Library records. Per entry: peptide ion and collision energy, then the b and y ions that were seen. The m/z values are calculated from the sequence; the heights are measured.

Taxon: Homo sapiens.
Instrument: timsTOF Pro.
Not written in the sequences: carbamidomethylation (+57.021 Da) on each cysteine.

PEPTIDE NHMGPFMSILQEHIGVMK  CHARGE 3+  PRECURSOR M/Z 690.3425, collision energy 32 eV
252.109 100 b2
383.150 40 b3
434.243 72 y4
440.171 41 b4
451.686 14 b8²⁺
527.789 37 y9²⁺
537.224 14 b5
684.292 70 b6
813.429 37 y7
815.333 14 b7
815.428 28 y14²⁺
818.392 84 b14²⁺
843.939 72 y15²⁺
941.487 43 y8
1015.449 62 b9
1054.571 26 y9
1254.688 56 y11

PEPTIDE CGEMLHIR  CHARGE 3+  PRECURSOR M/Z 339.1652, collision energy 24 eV
213.135 61 y3²⁺
269.677 57 y4²⁺
288.203 87 y2
347.102 86 b3
425.262 100 y3
538.346 67 y4
669.386 31 y5
798.429 16 y6

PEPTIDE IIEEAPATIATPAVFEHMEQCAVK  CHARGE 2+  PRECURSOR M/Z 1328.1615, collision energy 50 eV
477.249 100 y4
556.298 49 b5
605.308 60 y5
825.435 21 b8
938.519 18 b9

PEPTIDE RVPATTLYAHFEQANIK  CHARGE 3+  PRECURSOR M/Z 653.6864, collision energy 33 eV
260.197 39 y2
370.227 56 b7²⁺
374.240 29 y3
424.267 40 b4
445.277 24 y4
451.758 88 b8²⁺
493.756 97 y8²⁺
525.314 39 b5
529.275 65 y9²⁺
555.806 18 b10²⁺
573.336 25 y5
626.362 100 b6
629.341 28 b11²⁺
667.349 29 y11²⁺
693.862 31 b12²⁺
702.378 56 y6
717.872 40 y12²⁺
739.446 94 b7
757.891 92 b13²⁺
793.410 9 b14²⁺
849.446 65 y7
850.431 28 b15²⁺
852.441 20 y15²⁺
902.509 29 b8
906.973 36 b16²⁺
973.547 88 b9
986.505 30 y8
1057.542 23 y9
1110.605 8 b10
1220.606 12 y10

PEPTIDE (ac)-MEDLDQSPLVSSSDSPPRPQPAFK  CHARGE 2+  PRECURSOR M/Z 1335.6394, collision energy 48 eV
418.128 100 b3
531.212 36 b4
646.239 36 b5
861.329 43 b7
1170.535 39 b10

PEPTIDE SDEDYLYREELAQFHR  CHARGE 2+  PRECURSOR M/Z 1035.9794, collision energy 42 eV
459.246 27 y3
587.305 55 y4
658.342 100 y5
771.426 25 y6
1029.511 100 y8
1042.448 32 b8

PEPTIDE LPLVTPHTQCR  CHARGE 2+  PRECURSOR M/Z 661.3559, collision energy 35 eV
211.144 31 b2
324.228 43 b3
335.150 27 y2
423.297 18 b4
463.208 37 y3
524.344 18 b5
564.256 11 y4
621.397 20 b6
701.315 9 y5
798.368 100 y6
899.415 37 y7
998.484 20 y8
1111.568 27 y9

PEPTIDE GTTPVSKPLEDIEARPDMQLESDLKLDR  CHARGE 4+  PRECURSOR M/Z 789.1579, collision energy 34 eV
290.146 54 y2
322.708 92 y5²⁺
380.222 100 y6²⁺
403.230 46 y3
423.738 92 y7²⁺
531.325 60 y4
544.801 56 y9²⁺
619.835 34 b12²⁺
644.409 41 y5
671.372 34 b7
674.350 43 y11²⁺
759.436 30 y6
780.390 65 y13²⁺
797.925 14 b15²⁺
846.452 55 b16²⁺
846.468 40 y7
903.965 69 b17²⁺
958.481 83 y16²⁺
969.485 40 b18²⁺
1015.023 29 y17²⁺
1033.515 71 b19²⁺
1072.536 32 y18²⁺
1088.595 70 y9
1090.057 66 b20²⁺
1137.057 45 y19²⁺
1242.126 15 y21²⁺
1312.150 27 b24²⁺

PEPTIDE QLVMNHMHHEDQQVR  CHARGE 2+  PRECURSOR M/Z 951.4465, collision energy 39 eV
341.218 59 b3
530.305 100 y4
645.331 21 y5
774.374 21 y6
854.401 20 b7
911.433 90 y7
1048.492 38 y8

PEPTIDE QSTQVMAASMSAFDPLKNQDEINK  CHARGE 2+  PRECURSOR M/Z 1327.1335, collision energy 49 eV
261.156 100 y2
445.204 76 b4
503.282 38 y4
544.273 54 b5
618.309 35 y5
675.313 63 b6
746.350 50 b7
817.387 32 b8
860.411 68 y7
904.419 15 b9
1035.460 44 b10
1198.643 31 y10
1618.807 62 y14

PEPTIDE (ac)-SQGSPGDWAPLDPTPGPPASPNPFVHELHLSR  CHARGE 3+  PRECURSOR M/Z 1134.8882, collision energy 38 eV
315.130 37 b3
402.162 82 b4
512.294 17 y4
556.236 26 b6
671.263 61 b7
723.386 35 y12²⁺
857.342 61 b8
891.480 13 y7
899.473 41 y16²⁺
928.380 16 b9
976.510 56 y18²⁺
1075.561 56 y20²⁺
1137.616 100 y9
1238.143 59 y23²⁺
1273.661 30 y24²⁺
1366.701 37 y25²⁺
1452.725 57 y27²⁺
1501.251 13 y28²⁺

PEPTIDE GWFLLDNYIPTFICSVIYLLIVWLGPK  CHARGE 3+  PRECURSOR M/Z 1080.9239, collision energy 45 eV
244.108 50 b2
301.187 60 y3
391.176 25 b3
414.271 30 y4
504.261 35 b4
600.350 81 y5
601.371 29 y10²⁺
617.345 26 b5
657.913 25 y11²⁺
699.419 44 y6
732.372 51 b6
812.503 100 y7
846.414 24 b7
925.587 57 y8
1009.478 34 b8
1038.671 59 y9
1060.105 29 y18²⁺
1116.647 24 y19²⁺
1122.562 29 b9
1201.734 38 y10
1314.818 23 y11
1467.731 6 b12
1500.919 6 y13
1660.949 6 y14